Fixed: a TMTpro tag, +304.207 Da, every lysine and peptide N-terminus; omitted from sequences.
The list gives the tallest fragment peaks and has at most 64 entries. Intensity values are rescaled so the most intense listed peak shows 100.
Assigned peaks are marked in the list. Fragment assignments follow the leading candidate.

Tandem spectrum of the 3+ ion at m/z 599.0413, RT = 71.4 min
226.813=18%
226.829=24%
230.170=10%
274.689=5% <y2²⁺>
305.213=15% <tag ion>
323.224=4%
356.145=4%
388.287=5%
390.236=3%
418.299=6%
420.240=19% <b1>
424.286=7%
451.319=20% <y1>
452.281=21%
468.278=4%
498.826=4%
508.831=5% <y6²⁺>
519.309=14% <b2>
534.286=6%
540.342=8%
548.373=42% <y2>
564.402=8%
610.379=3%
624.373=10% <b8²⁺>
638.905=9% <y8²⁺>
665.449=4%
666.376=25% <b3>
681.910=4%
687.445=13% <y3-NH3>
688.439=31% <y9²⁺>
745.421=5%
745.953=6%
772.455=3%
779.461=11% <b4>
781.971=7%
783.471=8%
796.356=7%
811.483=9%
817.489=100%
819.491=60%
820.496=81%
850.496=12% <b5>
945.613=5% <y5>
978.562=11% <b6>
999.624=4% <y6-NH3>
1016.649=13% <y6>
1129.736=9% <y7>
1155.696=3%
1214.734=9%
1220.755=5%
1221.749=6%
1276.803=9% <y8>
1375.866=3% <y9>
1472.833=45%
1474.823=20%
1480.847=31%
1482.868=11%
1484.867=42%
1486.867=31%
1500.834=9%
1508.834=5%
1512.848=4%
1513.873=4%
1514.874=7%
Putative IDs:
* DVFLAQIRPK [0.99]
Mass error: +0.4 ppm
Explained intensity: 30%
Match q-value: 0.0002

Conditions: Protein cleavage by trypsin. The experiment used Orbitrap Fusion Lumos as its mass spectrometer.